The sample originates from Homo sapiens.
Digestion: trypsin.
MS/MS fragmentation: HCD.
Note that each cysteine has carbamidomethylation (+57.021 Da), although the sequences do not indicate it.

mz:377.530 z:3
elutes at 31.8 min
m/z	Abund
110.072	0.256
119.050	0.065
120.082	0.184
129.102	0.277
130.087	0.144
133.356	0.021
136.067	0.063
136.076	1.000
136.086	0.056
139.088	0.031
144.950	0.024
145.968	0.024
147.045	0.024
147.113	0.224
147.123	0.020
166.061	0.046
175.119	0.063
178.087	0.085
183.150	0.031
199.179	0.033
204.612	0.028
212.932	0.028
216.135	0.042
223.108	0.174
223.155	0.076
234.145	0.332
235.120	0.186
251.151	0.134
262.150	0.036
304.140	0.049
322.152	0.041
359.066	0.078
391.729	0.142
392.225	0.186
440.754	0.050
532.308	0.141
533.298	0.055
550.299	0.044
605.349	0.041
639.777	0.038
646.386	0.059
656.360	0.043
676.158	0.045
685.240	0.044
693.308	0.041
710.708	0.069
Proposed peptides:
- YSPHLLAN[+0.9840]SK: 90%
Protein: Adenosine deaminase (ADA, P00813)
Residues: 102-111
Organism: Homo sapiens
Residues the ladder does not order: Y1-S2, L6-N8
Fragment ions:
mz,ion
136.076,Imm-Y
234.145,y2
129.102,y1-H2O
110.072,Imm-H
147.113,y1
392.225,y7++
235.120,internal-PH
223.108,a2
130.087,y1-NH3
251.151,internal-HL
223.155,internal-HL-CO
646.386,y6
533.298,y5
440.754,y8++
216.135,y2-H2O
322.152,internal-SPH